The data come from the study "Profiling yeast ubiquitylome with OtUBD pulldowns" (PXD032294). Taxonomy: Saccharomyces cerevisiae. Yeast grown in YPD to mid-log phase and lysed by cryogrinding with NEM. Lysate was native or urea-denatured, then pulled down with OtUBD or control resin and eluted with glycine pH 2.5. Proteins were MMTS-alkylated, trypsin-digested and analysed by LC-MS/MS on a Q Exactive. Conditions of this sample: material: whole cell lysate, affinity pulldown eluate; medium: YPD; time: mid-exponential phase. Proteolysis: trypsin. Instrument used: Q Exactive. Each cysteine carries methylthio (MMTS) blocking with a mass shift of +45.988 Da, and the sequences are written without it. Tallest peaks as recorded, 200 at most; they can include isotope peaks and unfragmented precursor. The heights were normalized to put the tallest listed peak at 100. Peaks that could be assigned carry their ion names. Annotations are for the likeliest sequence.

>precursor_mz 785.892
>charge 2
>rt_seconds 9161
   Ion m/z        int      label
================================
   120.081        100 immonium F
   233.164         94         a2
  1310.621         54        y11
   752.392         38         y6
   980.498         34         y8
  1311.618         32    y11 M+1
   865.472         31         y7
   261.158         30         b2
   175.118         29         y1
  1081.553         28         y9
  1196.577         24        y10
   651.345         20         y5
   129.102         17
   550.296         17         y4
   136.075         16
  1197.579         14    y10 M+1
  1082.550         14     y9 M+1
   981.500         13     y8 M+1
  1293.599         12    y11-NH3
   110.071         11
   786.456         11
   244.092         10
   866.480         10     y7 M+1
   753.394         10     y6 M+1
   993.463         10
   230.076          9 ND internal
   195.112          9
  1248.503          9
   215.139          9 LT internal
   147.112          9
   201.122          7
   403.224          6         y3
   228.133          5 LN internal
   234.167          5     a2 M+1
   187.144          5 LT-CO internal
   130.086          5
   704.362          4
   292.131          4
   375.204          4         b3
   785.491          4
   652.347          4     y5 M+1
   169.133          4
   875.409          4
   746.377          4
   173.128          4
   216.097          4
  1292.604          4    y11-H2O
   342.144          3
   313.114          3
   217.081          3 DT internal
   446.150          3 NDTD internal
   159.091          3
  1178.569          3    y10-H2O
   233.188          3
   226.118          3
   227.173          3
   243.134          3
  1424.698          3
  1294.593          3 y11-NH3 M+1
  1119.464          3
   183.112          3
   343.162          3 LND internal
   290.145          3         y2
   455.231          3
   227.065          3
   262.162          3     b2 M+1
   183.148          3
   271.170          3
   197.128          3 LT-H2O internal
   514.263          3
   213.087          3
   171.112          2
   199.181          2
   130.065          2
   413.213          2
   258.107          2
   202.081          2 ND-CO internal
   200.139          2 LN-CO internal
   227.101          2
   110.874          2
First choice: FLNDTDLTTFLDR
Probability correct: 0.99
Mods: none | Calculated mass: 1569.7675 Da | Intensity explained: 77% | Bonds covered: 11 of 12 | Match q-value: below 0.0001 | Source protein: SEH-associated protein 4 (SEA4, P38164) | Taxon: Saccharomyces cerevisiae